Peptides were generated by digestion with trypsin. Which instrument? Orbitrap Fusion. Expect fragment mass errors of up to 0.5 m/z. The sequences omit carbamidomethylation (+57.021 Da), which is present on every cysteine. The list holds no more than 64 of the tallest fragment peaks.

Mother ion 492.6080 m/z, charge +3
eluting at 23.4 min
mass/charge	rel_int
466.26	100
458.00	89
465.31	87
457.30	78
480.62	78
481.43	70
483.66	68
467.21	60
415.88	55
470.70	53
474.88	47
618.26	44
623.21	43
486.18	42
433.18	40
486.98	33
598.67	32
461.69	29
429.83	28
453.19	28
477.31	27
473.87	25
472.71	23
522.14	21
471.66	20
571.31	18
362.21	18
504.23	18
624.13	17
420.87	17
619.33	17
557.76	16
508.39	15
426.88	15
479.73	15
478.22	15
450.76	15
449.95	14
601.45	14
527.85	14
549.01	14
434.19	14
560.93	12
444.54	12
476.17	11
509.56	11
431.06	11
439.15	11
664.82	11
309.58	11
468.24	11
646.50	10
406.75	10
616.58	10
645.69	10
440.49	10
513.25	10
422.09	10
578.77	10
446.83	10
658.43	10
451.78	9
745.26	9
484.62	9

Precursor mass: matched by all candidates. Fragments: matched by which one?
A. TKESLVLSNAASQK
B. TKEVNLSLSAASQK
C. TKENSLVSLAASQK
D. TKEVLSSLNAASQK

D, that is, TKEVLSSLNAASQK. Matches among the b and y ions: 12 for A, 11 for B, 10 for C and 17 for D.

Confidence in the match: almost certain
Explained peaks: [(362.21, "y3+"), (429.83, "b8++"), (433.18, "y4+"), (434.19, "y4+ isotope"), (504.23, "y5+"), (557.76, "b11++"), (571.31, "b5+"), (601.45, "b12++"), (618.26, "y6+"), (619.33, "y6+ isotope"), (658.43, "b6+"), (745.26, "b7+")]